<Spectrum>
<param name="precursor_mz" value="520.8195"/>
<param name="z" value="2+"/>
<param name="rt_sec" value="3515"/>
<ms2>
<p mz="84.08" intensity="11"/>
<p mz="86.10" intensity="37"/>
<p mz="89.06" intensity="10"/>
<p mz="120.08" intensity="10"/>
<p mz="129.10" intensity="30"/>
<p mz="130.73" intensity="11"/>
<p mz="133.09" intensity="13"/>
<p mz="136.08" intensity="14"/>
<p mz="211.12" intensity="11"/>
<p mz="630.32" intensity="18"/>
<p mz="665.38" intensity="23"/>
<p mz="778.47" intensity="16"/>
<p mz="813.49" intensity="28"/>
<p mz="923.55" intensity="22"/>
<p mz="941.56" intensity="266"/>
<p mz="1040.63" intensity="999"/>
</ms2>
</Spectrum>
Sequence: ARNALRLQV
How sure: 90%
Next best: none
Chemical formula: C44H81N17O12; Theoretical neutral mass: 1039.6251 Da; Matched intensity: 75%; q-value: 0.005; Protein match: Sialoadhesin (SIGLEC1, Q9BZZ2); Species: Homo sapiens; Neutral mass: 1039.624 Da; Order not shown by the fragments: A1-R2, N3-Q8
Fragment annotation: 813.49 is y7, 923.55 is b8, 211.12 is b2-NH3, 665.38 is b6-NH3, 778.47 is b7-NH3, 1040.63 is prec, 86.10 is immonium L/I

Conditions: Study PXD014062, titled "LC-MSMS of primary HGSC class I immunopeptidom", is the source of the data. The origin of the sample is Homo sapiens. Sample details: material: ovarian tumor tissue; clinical group: high-grade serous ovarian carcinoma; extract: MHC class I immunoprecipitated peptides (W6/32). The peptides went into the measurement without being digested by a protease. Spectra from Q Exactive HF.